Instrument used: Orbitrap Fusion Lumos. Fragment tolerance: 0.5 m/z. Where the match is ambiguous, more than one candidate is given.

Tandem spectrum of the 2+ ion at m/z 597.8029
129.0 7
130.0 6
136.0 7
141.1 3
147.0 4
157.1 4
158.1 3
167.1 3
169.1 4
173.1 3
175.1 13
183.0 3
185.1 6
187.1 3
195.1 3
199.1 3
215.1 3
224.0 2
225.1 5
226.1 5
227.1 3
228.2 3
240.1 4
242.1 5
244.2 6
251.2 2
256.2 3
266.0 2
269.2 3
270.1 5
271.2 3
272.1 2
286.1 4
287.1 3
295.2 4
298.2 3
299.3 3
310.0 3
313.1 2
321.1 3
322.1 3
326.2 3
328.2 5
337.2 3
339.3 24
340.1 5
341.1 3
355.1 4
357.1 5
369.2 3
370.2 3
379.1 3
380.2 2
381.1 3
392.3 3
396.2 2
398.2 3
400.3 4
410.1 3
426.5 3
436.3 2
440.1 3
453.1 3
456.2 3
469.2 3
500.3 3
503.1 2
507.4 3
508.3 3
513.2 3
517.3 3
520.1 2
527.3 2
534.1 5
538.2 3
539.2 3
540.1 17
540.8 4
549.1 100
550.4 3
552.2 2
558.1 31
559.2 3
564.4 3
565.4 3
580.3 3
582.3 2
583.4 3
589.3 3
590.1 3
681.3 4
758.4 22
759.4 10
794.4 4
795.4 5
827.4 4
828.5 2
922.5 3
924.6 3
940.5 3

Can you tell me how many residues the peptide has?
Length: 10 residues.

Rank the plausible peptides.
RIS(+79.97)PASSLQR, high, 85% or RISPAS(+79.97)SLQR, very low, 5% or RISPASS(+79.97)LQR, very low, 5%
The site of the modification is ambiguous.

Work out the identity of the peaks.
129.0,a1
175.1,y1
242.1,a2
270.1,b2
339.3,b3-H3PO4
436.3,b4-H3PO4
549.1,parent-H3PO4++
681.3,b7-H3PO4
758.4,y7
759.4,y7 isotope
794.4,b8-H3PO4
827.4,y8-H3PO4
828.5,y8-H3PO4 isotope
922.5,b9-H3PO4
940.5,y9-H3PO4

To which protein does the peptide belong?
SH3 and PX domain-containing protein 2A (Sh3pxd2a, O89032), residues 590 to 599.

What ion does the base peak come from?
What appears at m/z 549.1 is parent-H3PO4++, namely the whole peptide after loss of phosphoric acid.